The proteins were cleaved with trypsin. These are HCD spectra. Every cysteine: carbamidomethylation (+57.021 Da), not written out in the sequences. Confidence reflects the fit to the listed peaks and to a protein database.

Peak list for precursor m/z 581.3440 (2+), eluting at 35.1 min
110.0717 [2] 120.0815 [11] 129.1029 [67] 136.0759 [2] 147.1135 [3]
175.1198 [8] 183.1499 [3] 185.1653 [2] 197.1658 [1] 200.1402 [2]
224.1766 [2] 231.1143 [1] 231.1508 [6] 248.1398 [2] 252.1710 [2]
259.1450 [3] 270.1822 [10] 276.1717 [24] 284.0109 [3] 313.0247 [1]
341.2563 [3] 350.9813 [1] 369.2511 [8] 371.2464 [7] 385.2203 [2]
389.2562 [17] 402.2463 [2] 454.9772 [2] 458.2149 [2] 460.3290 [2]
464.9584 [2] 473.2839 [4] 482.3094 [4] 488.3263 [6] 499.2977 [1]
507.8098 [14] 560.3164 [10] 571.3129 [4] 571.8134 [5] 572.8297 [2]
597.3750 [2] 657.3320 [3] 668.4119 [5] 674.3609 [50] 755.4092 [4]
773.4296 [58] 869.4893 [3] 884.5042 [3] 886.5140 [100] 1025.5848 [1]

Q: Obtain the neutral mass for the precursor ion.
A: It is 1160.673 Da, since (m/z − 1.00728) × 2 gives that value.

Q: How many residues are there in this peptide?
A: 10 residues.

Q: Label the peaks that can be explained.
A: 175.1198 y1, 402.2463 y3, 473.2839 y4, 560.3164 y5, 674.3609 y6, 773.4296 y7, 886.5140 y8, 507.8098 y9++, 276.1717 b2, 389.2562 b3, 488.3263 b4, 385.2203 y3-NH3, 657.3320 y6-NH3, 869.4893 y8-NH3, 499.2977 y9-NH3++, 259.1450 b2-NH3, 371.2464 b3-H2O, 460.3290 a4, 572.8297 precursor-NH3++, 341.2563 int. KLV, 120.0815 immonium F

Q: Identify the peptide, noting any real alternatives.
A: FKLVNSANIR
Probability correct: 0.99

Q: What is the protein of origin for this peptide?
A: Nocturnin (NOCT, Q9UK39), residues 245 to 254.

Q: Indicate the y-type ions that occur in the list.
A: y1, y3, y4, y5, y6, y7, y8 and y9.

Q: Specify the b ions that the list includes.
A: b2, b3 and b4.

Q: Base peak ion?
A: What appears at m/z 886.5140 is y8, namely the last 8 residues (LVNSANIR), charge 1+.